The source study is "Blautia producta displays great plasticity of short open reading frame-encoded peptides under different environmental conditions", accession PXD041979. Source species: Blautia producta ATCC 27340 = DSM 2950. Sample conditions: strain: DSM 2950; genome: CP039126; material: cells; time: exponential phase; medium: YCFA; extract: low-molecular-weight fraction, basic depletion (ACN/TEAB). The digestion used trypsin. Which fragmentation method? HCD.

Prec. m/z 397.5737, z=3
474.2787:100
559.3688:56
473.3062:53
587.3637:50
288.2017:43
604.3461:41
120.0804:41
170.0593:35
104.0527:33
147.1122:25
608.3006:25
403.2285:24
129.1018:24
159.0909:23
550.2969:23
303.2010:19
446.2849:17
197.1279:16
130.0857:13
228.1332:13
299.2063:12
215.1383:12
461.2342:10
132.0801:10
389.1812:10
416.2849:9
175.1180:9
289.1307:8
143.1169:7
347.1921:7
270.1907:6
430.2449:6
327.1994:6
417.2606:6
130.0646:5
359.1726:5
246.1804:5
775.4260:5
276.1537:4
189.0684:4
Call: RIFGIMGLGVK
Confidence: 0.99
Mods: none
Molecular formula: C55H95N15O12S
Theoretical neutral mass: 1189.7005 Da
Precursor mass error: -1.1 ppm
Share of listed intensity explained: 65%
Cleavages seen: 9 of 10
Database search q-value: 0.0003
From protein: HPr family phosphocarrier protein (GXM18_13170, A0ABX6J8F5)
Protein positions: 46-56
Species: Blautia producta
Matched peaks: immonium M at 104.0527; immonium F at 120.0804; y1-H2O at 129.1018; y1-NH3 at 130.0857; y1 at 147.1122; internal MG at 189.0684; internal GLG at 228.1332; y2 at 246.1804; b2 at 270.1907; y3 at 303.2010; internal GLGV at 327.1994; internal GIMG at 359.1726; y4 at 416.2849; b3 at 417.2606; a4 at 446.2849; y5 at 473.3062; b4 at 474.2787; a5 at 559.3688; b5 at 587.3637; y6 at 604.3461; b7 at 775.4260